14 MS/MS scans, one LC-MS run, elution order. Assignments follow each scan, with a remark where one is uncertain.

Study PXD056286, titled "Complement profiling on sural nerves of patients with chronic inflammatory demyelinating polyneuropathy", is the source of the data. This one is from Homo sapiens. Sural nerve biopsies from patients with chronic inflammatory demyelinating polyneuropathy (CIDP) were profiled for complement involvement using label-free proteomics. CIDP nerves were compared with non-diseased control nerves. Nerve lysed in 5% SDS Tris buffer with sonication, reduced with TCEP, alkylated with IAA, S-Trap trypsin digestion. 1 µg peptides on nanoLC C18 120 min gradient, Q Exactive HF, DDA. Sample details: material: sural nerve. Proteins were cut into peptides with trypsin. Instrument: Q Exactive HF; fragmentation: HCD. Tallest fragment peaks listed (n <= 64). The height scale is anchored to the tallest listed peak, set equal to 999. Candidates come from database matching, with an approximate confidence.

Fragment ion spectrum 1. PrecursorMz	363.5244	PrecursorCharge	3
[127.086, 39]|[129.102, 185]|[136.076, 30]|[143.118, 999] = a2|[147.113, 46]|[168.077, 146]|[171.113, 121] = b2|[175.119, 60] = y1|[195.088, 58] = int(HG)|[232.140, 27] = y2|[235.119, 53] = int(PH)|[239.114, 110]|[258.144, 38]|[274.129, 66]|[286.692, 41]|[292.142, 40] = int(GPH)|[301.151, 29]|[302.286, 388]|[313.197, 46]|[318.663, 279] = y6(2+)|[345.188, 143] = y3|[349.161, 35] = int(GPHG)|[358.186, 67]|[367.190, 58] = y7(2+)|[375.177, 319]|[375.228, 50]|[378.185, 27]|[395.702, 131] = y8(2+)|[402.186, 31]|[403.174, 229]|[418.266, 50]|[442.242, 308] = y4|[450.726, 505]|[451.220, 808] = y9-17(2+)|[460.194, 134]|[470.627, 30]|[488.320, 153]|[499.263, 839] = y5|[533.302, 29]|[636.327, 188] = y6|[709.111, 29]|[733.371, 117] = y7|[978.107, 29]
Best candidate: GLQGPHGPP[Oxidation]GR [likely]
Precursor neutral mass: 1087.551 Da

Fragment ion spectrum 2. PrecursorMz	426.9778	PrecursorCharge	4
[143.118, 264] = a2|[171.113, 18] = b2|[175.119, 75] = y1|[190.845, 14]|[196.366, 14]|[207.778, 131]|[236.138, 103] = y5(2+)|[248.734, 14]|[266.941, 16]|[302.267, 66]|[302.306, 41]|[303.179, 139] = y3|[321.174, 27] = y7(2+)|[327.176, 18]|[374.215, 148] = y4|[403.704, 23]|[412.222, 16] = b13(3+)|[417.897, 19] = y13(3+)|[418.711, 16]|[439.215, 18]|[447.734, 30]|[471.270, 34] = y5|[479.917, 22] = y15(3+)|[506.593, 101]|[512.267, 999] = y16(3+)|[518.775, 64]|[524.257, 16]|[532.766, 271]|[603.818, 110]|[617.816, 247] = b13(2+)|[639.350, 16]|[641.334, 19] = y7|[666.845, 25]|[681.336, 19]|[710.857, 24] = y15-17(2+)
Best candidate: GLPGERGRP[Oxidation]GAP[Oxidation]GPAGAR [long shot]; else GLP[Oxidation]GERGRPGAP[Oxidation]GPAGAR [long shot]
Precursor neutral mass: 1703.882 Da

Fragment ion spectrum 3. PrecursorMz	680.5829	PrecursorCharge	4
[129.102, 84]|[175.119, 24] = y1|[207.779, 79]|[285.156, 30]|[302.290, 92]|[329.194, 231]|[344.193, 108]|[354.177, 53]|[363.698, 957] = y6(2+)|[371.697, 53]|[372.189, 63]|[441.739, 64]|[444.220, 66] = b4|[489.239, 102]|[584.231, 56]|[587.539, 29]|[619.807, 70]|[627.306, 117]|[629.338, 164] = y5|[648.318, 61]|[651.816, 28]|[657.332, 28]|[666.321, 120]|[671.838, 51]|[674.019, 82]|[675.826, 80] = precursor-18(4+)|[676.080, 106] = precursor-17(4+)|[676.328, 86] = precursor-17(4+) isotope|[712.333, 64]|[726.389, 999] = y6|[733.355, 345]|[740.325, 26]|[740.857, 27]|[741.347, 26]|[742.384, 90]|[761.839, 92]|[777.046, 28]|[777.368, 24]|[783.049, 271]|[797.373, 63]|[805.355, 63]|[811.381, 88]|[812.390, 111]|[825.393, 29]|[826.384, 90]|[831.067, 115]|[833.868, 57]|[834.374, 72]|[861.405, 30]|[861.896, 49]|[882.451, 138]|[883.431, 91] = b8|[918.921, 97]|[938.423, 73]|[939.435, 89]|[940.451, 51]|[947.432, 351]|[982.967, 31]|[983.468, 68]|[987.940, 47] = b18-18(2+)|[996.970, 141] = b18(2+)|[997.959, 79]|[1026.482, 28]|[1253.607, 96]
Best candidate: LGC[Carbamidomethyl]LSHKSDSC[Carbamidomethyl]SDFTAILPDKPNR as its M+1 isotope [toss-up]
Precursor neutral mass: 2718.302 Da (M+1 peak)

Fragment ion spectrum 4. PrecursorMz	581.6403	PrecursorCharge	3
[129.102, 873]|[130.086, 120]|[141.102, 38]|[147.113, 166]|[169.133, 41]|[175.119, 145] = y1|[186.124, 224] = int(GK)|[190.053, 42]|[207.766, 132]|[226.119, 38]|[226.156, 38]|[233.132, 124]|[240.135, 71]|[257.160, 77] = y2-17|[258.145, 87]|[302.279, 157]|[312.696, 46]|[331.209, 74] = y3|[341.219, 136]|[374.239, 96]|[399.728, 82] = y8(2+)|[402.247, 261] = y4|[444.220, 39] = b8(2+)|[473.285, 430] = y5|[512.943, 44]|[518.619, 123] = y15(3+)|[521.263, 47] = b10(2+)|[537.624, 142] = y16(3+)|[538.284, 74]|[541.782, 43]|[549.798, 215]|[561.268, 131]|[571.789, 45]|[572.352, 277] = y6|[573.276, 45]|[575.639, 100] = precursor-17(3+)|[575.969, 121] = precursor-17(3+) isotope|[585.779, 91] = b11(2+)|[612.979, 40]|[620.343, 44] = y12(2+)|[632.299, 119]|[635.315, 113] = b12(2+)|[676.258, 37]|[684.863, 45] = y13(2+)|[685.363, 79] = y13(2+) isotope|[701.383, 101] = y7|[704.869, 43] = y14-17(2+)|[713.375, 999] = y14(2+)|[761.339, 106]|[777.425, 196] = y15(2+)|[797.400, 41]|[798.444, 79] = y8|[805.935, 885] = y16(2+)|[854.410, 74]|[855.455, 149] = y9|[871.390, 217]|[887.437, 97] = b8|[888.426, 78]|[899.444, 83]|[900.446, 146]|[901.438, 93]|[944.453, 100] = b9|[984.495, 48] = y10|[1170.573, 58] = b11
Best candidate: MGKGERVEGPEVAAGVR as its M+1 isotope [near certain]
Precursor neutral mass: 1741.899 Da (M+1 peak)
Order taken from the database: R6-V7, G15-V16

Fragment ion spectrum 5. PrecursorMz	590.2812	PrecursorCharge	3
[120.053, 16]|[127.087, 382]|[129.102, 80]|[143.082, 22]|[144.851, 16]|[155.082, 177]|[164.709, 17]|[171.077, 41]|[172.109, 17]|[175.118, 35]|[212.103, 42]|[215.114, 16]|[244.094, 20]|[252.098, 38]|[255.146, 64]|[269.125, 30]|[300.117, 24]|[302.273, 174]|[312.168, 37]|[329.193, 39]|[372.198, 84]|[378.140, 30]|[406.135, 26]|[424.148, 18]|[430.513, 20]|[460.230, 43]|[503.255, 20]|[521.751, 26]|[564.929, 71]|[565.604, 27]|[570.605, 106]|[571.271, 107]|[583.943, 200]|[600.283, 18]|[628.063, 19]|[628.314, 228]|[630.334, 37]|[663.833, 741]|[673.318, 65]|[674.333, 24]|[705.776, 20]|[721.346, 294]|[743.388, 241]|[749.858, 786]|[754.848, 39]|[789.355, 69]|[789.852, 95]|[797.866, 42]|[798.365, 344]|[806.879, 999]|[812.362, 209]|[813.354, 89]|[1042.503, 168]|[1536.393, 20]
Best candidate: not identified
Precursor neutral mass: 1767.822 Da

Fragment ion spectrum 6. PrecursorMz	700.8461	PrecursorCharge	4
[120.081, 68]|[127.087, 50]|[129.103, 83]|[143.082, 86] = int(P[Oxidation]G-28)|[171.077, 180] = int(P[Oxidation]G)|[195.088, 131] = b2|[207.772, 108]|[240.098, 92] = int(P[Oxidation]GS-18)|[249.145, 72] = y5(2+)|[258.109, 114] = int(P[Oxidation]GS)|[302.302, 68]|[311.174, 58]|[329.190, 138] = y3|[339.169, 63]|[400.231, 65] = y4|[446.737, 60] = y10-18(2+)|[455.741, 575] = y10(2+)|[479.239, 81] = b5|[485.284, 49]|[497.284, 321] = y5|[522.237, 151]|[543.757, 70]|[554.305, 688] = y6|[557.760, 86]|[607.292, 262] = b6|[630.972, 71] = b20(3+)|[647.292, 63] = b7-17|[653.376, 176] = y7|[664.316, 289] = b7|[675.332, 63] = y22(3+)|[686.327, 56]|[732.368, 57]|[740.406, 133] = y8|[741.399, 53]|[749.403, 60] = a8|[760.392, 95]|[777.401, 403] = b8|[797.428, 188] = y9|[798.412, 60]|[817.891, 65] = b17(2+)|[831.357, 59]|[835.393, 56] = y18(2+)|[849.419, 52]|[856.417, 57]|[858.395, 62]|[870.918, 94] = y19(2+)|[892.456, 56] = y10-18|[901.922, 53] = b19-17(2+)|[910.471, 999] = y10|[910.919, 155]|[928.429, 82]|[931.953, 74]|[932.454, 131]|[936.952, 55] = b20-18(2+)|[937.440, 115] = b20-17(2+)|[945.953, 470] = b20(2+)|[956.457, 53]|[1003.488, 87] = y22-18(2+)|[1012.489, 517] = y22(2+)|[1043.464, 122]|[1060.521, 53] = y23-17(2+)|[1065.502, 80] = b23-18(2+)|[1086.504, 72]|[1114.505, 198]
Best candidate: GHNGLQGLP[Oxidation]GIAGHHGDQGAP[Oxidation]GSVGPAGPR [likely]
Precursor neutral mass: 2799.355 Da

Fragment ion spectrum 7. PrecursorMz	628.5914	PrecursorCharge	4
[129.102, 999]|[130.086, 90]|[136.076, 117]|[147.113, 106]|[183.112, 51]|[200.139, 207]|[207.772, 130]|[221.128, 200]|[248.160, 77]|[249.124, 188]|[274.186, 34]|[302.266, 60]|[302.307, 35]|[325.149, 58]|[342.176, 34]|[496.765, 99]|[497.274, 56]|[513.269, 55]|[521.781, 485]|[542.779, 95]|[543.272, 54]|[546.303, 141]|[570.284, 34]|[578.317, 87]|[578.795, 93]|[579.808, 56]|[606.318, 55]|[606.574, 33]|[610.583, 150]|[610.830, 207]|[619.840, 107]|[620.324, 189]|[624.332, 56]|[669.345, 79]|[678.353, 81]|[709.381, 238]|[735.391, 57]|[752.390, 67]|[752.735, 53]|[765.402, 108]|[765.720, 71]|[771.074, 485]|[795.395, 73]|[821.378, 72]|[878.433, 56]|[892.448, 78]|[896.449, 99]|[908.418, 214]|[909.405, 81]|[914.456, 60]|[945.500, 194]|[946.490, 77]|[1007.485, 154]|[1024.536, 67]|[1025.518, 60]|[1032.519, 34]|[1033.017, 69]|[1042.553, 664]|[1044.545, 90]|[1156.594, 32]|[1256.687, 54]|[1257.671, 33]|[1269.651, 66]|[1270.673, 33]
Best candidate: no peptide assigned
Precursor neutral mass: 2510.336 Da

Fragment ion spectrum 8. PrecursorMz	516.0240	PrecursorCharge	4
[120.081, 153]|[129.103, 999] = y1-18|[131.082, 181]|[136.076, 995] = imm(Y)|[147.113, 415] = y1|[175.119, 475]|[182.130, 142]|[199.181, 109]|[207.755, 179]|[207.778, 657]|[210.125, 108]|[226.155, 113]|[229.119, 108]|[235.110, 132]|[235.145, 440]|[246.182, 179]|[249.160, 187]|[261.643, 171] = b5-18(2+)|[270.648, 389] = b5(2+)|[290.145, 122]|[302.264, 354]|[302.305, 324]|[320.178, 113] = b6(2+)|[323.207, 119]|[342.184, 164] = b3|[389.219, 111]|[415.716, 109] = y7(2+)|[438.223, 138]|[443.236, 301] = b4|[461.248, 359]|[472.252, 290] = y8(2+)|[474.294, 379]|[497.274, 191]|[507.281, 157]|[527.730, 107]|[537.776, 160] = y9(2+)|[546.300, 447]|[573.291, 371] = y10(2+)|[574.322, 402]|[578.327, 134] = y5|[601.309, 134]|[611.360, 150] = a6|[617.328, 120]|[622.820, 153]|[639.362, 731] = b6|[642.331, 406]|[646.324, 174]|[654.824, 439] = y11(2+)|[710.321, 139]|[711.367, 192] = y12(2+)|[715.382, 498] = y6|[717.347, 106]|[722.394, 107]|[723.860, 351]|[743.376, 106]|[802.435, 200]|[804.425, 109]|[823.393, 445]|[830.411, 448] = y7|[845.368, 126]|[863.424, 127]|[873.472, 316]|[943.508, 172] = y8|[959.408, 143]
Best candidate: GRQTPVLYAMLDHSRSTK as its M+1 isotope [near certain]
Precursor neutral mass: 2060.067 Da (M+1 peak)
Order taken from the database: G1-Q3, S14-T17

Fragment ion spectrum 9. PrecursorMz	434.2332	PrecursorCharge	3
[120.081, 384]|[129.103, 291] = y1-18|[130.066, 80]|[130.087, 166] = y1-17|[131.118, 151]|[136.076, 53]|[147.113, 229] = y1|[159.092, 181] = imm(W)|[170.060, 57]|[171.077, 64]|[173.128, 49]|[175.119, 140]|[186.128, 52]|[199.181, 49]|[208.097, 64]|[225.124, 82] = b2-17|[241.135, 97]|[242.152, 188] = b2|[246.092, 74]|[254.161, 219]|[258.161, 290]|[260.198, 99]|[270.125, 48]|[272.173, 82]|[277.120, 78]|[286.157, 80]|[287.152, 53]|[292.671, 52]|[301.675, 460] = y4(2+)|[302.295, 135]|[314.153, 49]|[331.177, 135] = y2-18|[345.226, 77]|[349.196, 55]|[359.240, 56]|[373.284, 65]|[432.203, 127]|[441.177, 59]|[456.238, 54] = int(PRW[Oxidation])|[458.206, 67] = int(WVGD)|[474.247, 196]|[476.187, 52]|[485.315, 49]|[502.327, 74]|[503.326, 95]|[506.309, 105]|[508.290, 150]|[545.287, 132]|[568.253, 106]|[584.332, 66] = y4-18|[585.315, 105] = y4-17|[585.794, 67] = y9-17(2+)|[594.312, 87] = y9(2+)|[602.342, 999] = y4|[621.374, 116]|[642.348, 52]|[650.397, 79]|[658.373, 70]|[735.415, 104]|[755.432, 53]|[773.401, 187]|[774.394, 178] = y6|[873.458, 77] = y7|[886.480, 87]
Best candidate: IQWVGDPRW[Oxidation]K [toss-up]; else IQWVGDP[Oxidation]RWK [long shot]
Precursor neutral mass: 1299.678 Da

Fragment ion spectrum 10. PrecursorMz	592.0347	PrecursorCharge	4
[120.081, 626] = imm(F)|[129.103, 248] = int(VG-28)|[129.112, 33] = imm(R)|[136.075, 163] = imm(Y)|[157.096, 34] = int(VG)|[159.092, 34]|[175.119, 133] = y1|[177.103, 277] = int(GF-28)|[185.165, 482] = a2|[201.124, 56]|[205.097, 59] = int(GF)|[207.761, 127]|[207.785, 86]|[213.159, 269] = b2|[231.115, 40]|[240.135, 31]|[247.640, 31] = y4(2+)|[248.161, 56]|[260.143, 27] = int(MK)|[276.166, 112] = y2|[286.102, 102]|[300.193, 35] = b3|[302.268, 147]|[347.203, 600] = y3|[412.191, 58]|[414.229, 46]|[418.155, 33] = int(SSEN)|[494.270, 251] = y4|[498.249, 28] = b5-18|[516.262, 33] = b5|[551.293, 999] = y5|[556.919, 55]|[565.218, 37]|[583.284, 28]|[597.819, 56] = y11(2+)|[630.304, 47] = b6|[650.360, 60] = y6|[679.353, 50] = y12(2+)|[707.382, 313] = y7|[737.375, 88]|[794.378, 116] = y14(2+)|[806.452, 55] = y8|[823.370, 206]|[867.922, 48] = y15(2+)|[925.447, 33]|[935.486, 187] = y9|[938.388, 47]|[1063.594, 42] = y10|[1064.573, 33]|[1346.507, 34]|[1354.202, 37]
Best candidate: LVSSENFDDYMKEVGVGFATR as its M+1 isotope [near certain]
Precursor neutral mass: 2364.110 Da (M+1 peak)
Order taken from the database: L1-V2, S4-E5

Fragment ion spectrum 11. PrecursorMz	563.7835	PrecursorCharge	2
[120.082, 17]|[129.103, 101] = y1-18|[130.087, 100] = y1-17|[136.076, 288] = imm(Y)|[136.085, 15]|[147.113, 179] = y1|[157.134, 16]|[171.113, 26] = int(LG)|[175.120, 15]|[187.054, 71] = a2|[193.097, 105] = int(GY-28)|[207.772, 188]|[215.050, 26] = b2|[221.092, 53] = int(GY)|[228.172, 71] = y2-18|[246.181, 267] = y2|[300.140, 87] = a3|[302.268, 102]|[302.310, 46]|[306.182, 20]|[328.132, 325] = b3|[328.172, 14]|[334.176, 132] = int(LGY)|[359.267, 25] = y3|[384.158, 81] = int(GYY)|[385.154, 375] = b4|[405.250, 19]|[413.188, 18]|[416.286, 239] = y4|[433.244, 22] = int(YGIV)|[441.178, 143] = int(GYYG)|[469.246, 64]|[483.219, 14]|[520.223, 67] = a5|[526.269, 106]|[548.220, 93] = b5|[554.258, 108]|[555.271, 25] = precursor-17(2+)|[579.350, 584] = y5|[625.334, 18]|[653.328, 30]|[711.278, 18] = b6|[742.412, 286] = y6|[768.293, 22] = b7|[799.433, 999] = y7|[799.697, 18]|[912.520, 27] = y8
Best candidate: C[Pyro-carbamidomethyl]ALGYYGIVK [likely]
Precursor neutral mass: 1125.552 Da

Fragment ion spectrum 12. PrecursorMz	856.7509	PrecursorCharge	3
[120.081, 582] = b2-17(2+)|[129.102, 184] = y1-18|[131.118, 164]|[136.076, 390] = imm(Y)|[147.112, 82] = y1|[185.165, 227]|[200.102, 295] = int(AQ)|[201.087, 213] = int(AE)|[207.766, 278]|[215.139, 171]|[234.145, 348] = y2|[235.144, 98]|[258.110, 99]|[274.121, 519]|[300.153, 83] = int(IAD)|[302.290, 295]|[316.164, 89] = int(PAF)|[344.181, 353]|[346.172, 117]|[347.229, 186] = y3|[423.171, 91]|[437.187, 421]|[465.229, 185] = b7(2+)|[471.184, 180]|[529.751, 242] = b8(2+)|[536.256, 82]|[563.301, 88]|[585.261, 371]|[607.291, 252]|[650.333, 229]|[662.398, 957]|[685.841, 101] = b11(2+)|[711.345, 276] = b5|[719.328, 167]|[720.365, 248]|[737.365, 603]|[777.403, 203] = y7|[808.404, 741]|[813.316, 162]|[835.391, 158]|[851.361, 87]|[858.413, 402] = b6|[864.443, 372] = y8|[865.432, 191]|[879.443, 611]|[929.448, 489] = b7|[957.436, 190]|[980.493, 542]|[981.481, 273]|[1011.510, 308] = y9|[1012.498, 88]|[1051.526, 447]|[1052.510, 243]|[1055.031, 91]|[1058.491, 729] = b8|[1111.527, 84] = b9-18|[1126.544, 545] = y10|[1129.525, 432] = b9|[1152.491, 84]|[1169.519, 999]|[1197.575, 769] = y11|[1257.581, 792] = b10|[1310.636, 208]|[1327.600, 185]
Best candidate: VREYYFAEAQIADFSDPAFISK as its M+1 isotope [very likely]
Precursor neutral mass: 2567.231 Da (M+1 peak)
Order taken from the database: V1-Y5, D16-F19

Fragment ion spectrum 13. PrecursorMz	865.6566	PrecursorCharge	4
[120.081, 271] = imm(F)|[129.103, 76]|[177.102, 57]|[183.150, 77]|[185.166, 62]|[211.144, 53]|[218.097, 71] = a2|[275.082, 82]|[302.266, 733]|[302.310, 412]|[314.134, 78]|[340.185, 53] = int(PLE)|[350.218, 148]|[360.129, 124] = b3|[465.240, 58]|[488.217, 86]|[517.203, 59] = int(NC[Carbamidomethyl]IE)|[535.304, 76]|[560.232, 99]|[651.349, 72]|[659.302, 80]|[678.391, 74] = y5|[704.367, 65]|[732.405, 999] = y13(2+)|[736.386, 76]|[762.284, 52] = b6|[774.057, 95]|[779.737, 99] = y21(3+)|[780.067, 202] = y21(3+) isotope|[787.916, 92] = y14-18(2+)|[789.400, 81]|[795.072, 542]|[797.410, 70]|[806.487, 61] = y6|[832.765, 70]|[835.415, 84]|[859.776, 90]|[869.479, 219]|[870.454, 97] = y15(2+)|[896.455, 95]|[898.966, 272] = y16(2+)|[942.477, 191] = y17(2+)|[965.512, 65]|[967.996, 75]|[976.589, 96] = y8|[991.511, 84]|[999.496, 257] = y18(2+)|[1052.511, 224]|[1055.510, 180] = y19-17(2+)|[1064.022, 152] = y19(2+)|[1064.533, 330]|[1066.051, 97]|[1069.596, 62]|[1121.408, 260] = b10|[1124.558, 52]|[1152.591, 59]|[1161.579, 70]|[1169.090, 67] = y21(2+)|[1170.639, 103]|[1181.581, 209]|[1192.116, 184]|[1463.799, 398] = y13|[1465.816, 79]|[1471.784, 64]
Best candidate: NMNC[Carbamidomethyl]IEMGGNPLENSGFEPGAFDGLKLNYLR as its M+2 isotope [very likely]
Precursor neutral mass: 3458.597 Da (M+2 peak)
Order taken from the database: N1-N3, C4-E6, M7-N10, P11-L12, F17-E18, P19-D23, G24-L25, L27-R31

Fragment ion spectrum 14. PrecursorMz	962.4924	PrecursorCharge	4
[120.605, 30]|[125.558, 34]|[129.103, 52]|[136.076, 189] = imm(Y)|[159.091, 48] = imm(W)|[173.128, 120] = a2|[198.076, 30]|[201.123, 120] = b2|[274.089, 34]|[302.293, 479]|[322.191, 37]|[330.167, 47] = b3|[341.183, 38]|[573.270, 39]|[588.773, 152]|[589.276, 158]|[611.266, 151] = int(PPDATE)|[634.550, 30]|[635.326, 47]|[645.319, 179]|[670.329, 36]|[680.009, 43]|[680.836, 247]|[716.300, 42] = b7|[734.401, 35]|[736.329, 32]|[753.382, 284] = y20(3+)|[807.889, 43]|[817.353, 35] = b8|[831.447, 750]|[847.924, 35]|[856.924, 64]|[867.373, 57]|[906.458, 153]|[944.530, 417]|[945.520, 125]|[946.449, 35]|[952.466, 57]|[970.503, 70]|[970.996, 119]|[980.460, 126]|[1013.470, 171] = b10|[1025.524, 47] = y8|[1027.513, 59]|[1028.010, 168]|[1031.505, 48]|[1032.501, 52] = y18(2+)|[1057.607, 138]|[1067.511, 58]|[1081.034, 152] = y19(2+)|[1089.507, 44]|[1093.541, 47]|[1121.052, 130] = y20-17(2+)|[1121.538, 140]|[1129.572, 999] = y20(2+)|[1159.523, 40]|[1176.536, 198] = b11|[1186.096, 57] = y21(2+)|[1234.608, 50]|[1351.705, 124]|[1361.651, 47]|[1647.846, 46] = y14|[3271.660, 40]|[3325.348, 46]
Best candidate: TVEEGAETPVYLALLPPDATEPQGQLVHDKVVQNW as its M+3 isotope [very likely]
Precursor neutral mass: 3845.940 Da (M+3 peak)
Order taken from the database: T1-V2, E4-E7, P9-V10, L12-L14, D18-E21, P22-V27, H28-W35